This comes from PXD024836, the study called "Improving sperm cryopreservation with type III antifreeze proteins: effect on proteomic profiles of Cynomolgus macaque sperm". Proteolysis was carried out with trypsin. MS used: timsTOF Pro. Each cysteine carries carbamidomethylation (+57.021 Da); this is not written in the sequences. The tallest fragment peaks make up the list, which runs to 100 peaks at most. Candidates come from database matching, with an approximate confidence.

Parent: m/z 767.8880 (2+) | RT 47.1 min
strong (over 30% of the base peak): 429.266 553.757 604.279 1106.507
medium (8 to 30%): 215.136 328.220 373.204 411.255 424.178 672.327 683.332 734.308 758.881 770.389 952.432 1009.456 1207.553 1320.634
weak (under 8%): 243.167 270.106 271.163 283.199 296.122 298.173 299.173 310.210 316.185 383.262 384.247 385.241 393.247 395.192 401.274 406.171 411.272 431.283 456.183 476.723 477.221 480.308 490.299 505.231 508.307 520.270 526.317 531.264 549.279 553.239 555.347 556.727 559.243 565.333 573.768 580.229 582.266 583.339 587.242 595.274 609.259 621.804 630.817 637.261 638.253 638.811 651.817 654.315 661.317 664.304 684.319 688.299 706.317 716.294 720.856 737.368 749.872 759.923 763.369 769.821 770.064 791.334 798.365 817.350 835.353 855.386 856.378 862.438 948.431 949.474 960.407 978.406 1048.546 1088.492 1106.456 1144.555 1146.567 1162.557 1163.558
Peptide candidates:
  TLLTPGPGDYFPEK (99%)
Share of listed intensity explained: 76%; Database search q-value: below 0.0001; Observed mass: 1533.761 Da
Explained peaks: 215.14 b2 | 270.11 int(PGD) | 310.21 b3-H2O | 328.22 b3 | 373.20 y3 | 401.27 a4 | 411.26 b4-H2O | 424.18 int(PGPGD) | 429.27 b4 | 476.72 y8^2 | 477.22 y8^2 13C | 505.23 y9^2 | 508.31 b5-H2O | 520.27 y4 | 526.32 b5 | 553.76 y10^2 | 555.35 a6 | 565.33 b6-H2O | 583.34 b6 | 587.24 int(PGPGDY) | 595.27 y11-H2O^2 | 604.28 y11^2 | 651.82 y12-H2O^2 | 683.33 y5 | 758.88 precursor-H2O^2 | 798.37 y6 | 855.39 y7 | 952.43 y8 | 1009.46 y9 | 1088.49 y10-H2O | 1106.51 y10 | 1144.56 b11-H2O | 1162.56 b11 | 1163.56 b11 13C | 1207.55 y11 | 1320.63 y12